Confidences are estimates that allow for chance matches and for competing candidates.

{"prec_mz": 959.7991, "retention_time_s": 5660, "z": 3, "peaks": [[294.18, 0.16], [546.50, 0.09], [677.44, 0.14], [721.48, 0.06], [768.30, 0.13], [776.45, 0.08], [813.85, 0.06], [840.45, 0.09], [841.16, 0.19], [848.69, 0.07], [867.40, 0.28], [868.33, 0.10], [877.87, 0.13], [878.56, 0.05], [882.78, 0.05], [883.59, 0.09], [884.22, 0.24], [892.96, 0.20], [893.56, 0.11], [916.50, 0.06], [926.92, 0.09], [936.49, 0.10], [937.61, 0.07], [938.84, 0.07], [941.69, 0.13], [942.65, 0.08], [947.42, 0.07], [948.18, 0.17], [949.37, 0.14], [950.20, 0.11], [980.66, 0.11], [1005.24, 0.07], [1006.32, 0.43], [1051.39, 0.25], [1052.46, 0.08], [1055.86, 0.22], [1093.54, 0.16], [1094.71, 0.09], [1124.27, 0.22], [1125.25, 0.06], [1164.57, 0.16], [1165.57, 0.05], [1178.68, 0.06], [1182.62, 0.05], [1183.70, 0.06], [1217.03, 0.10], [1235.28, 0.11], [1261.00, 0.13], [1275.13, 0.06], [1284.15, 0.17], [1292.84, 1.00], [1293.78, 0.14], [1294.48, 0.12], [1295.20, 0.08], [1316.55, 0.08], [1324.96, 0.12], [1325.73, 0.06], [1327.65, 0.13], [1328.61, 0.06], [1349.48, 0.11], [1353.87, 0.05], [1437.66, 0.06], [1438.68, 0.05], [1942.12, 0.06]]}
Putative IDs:
1. VEESGEHVILGTGELYLDC(+57.02)VMHDLR(+6.02): 0.99
Modified residues: carbamidomethylation on C19 and a heavy SILAC label on R25
Molecular formula: C117[13C]6H195N33O42S2
Monoisotopic mass: 2876.3780 Da
Bonds covered: 19 of 24
Species: Mus musculus
Measured neutral mass: 2876.375 Da
Residues the ladder does not order: G5-E6, G11-T12, G13-E14, M21-H22
Fragment annotation: y2 294.18, y5 677.44, b7 768.30, y6 776.45, y13 2+ 813.85, y22 3+ 841.16, b8 867.40, b8 isotope 868.33, y15 2+ 892.96, y24 3+ 926.92, y7 936.49, y7 isotope 937.61, y17 2+ 1006.32, y8 1051.39, y8 isotope 1052.46, y18 2+ 1055.86, b10 1093.54, b10 isotope 1094.71, y19 2+ 1124.27, y9 1164.57, y9 isotope 1165.57, y21 2+ 1217.03, b22 2+ 1235.28, y22 2+ 1261.00, b23 2+ 1292.84, y23 2+ 1324.96, y10 1327.65, y10 isotope 1328.61, b24 2+ 1349.48, b14 1437.66, b14 isotope 1438.68, b18 1942.12

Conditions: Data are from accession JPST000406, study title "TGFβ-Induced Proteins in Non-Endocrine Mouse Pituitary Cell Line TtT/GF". Source species: Mus musculus. Conditions of this sample: strain: TtT/GF; material: cultured cells; silac mix: vehicle (light) and SB431542 TGFβ receptor I inhibitor (heavy); fraction: fraction 2. Digested with trypsin. Data acquired on LTQ Orbitrap. Expect fragment mass errors of up to 0.5 m/z.